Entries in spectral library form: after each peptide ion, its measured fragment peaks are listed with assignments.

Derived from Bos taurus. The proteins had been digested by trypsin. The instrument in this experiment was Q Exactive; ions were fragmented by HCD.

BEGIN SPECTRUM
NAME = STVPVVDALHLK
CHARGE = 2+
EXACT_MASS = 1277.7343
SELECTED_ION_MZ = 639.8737
| m/z | Height (%) | Annotation |
| ----- | ----- | ----- |
| 143.082 | 3 |  |
| 147.113 | 12 | y1 |
| 155.082 | 8 |  |
| 157.134 | 3 | AL-CO internal |
| 161.092 | 5 | a2 |
| 169.134 | 30 | VP-CO internal |
| 171.076 | 18 | b2-H2O |
| 173.129 | 5 |  |
| 185.128 | 3 | AL internal |
| 189.087 | 15 | b2 |
| 197.129 | 24 | VP internal |
| 199.181 | 5 |  |
| 213.088 | 3 |  |
| 216.055 | 19 |  |
| 225.124 | 4 |  |
| 227.176 | 4 |  |
| 233.165 | 34 |  |
| 242.151 | 3 |  |
| 251.150 | 3 | LH internal |
| 260.198 | 6 | y2 |
| 261.159 | 12 |  |
| 270.145 | 33 | b3-H2O |
| 296.197 | 7 | VPV internal |
| 303.991 | 5 |  |
| 366.707 | 4 |  |
| 397.255 | 9 | y3 |
| 411.223 | 4 | PVVD internal |
| 423.243 | 3 |  |
| 431.192 | 5 |  |
| 496.301 | 89 | y9^2 |
| 501.265 | 3 |  |
| 510.274 | 100 | b10^2 |
| 533.290 | 3 |  |
| 545.833 | 7 | y10^2 |
| 581.376 | 11 | y5 |
| 583.811 | 4 |  |
| 589.364 | 7 |  |
| 595.342 | 4 | PVVDAL internal |
| 601.634 | 4 |  |
| 631.340 | 8 |  |
| 673.320 | 4 |  |
| 696.405 | 18 | y6 |
| 718.396 | 5 |  |
| 732.409 | 12 |  |
| 733.404 | 4 |  |
| 735.424 | 5 |  |
| 756.357 | 4 |  |
| 774.366 | 3 |  |
| 795.474 | 45 | y7 |
| 795.909 | 4 |  |
| 845.491 | 11 |  |
| 853.427 | 7 |  |
| 855.427 | 5 |  |
| 860.464 | 3 |  |
| 865.470 | 15 |  |
| 873.435 | 3 |  |
| 894.543 | 14 | y8 |
| 922.489 | 24 |  |
| 980.510 | 4 |  |
| 991.594 | 99 | y9 |
| 992.370 | 3 |  |
| 1019.548 | 43 | b10 |
| 1052.558 | 5 |  |
| 1090.675 | 3 | y10 |
END SPECTRUM
P(correct): 99%

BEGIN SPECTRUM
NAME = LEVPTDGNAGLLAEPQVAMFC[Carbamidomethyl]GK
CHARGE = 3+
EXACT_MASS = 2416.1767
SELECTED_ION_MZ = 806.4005
| m/z | Height (%) | Annotation |
| ----- | ----- | ----- |
| 147.113 | 15 | y1 |
| 159.092 | 12 |  |
| 173.129 | 37 |  |
| 185.129 | 10 | LA internal |
| 187.072 | 14 |  |
| 199.181 | 18 | LL-CO internal |
| 201.088 | 9 | AE internal |
| 201.124 | 23 | EV-CO internal |
| 215.140 | 18 | a2 |
| 226.119 | 28 | PQ internal |
| 227.176 | 12 | LL internal |
| 229.119 | 11 | EV internal |
| 242.151 | 10 | AGL internal |
| 243.134 | 68 | b2 |
| 244.094 | 11 |  |
| 244.167 | 19 |  |
| 261.091 | 10 |  |
| 303.992 | 19 |  |
| 325.189 | 18 | PQV internal |
| 342.204 | 17 | b3 |
| 364.167 | 13 | y3 |
| 510.738 | 10 | y9-NH3^2 |
| 511.235 | 29 | y4 |
| 511.326 | 11 |  |
| 519.248 | 44 | y9^2 |
| 556.240 | 11 | PTDGNA internal |
| 579.315 | 19 |  |
| 641.317 | 9 |  |
| 642.268 | 23 | y5 |
| 643.306 | 10 |  |
| 675.828 | 11 | y12^2 |
| 713.310 | 38 | y6 |
| 726.339 | 10 |  |
| 749.359 | 10 |  |
| 749.863 | 17 |  |
| 804.384 | 11 |  |
| 812.379 | 27 | y7 |
| 822.396 | 10 |  |
| 835.442 | 9 |  |
| 842.396 | 18 |  |
| 842.890 | 25 |  |
| 893.441 | 9 |  |
| 903.456 | 15 |  |
| 904.460 | 19 |  |
| 905.451 | 12 |  |
| 906.912 | 20 |  |
| 907.414 | 25 |  |
| 939.489 | 12 |  |
| 940.469 | 11 |  |
| 954.441 | 19 | b10 |
| 962.927 | 10 |  |
| 971.928 | 22 |  |
| 982.509 | 10 |  |
| 1037.491 | 100 | y9 |
| 1050.521 | 12 | b11-NH3 |
| 1066.474 | 12 |  |
| 1067.542 | 31 | b11 |
| 1087.598 | 9 |  |
| 1102.600 | 56 |  |
| 1147.536 | 19 |  |
| 1166.543 | 16 | y10 |
| 1199.576 | 28 |  |
| 1237.573 | 17 | y11 |
| 1350.658 | 9 | y12 |
END SPECTRUM
P(correct): 99%

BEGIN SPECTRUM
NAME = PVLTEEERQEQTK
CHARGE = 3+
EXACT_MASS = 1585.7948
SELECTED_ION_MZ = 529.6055
| m/z | Height (%) | Annotation |
| ----- | ----- | ----- |
| 147.113 | 18 | y1 |
| 169.097 | 4 |  |
| 169.133 | 58 | a2 |
| 173.128 | 5 |  |
| 197.128 | 27 | b2 |
| 201.123 | 4 |  |
| 213.087 | 3 | TE-H2O internal |
| 215.139 | 4 | LT internal |
| 231.097 | 3 | TE internal |
| 235.144 | 24 |  |
| 239.114 | 4 |  |
| 240.134 | 4 |  |
| 241.082 | 4 |  |
| 248.161 | 8 | y2 |
| 263.138 | 8 |  |
| 267.108 | 3 |  |
| 293.663 | 4 |  |
| 303.973 | 3 |  |
| 310.212 | 4 | b3 |
| 338.182 | 3 |  |
| 380.196 | 5 |  |
| 420.220 | 5 |  |
| 428.722 | 11 |  |
| 429.222 | 36 |  |
| 459.737 | 5 | y7^2 |
| 473.230 | 40 |  |
| 479.745 | 17 |  |
| 501.185 | 3 |  |
| 519.287 | 3 |  |
| 520.278 | 6 |  |
| 520.766 | 4 |  |
| 521.268 | 5 |  |
| 523.603 | 4 | precursor-H2O^3 |
| 524.257 | 5 | y8^2 |
| 586.318 | 9 |  |
| 588.777 | 8 | y9^2 |
| 591.333 | 3 |  |
| 606.321 | 5 |  |
| 607.324 | 7 |  |
| 630.297 | 3 | y10-H2O^2 |
| 639.302 | 31 | y10^2 |
| 673.351 | 6 |  |
| 686.839 | 9 | y11-H2O^2 |
| 695.844 | 100 | y11^2 |
| 707.363 | 3 |  |
| 708.370 | 9 |  |
| 719.383 | 6 |  |
| 720.379 | 9 |  |
| 736.371 | 3 | y12-H2O^2 |
| 744.389 | 6 |  |
| 745.379 | 36 | y12^2 |
| 758.386 | 4 |  |
| 759.387 | 10 |  |
| 780.406 | 6 |  |
| 794.401 | 21 |  |
| 795.402 | 46 |  |
| 817.414 | 3 |  |
| 848.403 | 8 |  |
| 857.438 | 11 |  |
| 945.453 | 13 |  |
| 958.469 | 11 |  |
| 1015.467 | 3 |  |
| 1143.528 | 4 |  |
| 1176.545 | 3 | y9 |
END SPECTRUM
P(correct): 99%